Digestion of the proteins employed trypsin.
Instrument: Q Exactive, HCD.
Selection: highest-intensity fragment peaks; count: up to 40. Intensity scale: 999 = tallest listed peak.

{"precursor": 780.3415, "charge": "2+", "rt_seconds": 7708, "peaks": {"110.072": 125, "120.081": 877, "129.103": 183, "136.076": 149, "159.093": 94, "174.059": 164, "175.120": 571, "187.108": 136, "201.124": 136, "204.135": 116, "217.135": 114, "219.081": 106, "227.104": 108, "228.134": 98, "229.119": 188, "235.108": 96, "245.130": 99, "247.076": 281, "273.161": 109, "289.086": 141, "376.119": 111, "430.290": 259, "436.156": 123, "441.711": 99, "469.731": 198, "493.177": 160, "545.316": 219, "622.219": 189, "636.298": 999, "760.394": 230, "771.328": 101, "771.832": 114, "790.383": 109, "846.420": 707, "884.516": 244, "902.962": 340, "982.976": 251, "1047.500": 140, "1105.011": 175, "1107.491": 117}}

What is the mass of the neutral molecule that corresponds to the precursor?
The m/z less the proton mass (1.00728), all multiplied by 2, is 1558.668 Da.

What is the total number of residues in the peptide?
12 residues long.

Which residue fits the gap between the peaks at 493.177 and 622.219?
For a gap of 129.042, the match is glutamate (E), with residue mass 129.043.

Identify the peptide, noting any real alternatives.
#1 [+42.0106]-MDFGEMFDDVRR (99%)

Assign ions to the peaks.
m/z 636.30: y10 2+
m/z 120.08: imm F
m/z 175.12: y1
m/z 430.29: y3
m/z 545.32: y4
m/z 469.73: y7 2+
m/z 622.22: b5
m/z 174.06: b1
m/z 493.18: b4
m/z 289.09: b2
m/z 436.16: b3
m/z 1107.49: y9-NH3
m/z 771.83: precursor-H2O 2+ isotope
m/z 790.38: y6-NH3
m/z 771.33: precursor-H2O 2+

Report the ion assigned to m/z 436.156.
m/z 436.156, ion b3, the first 3 residues (MDF), charge 1+.

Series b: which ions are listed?
b1, b2, b3, b4 and b5.

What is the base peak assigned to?
You are looking at y10 2+ at m/z 636.298, which corresponds to the last 10 residues (FGEMFDDVRR), charge 2+.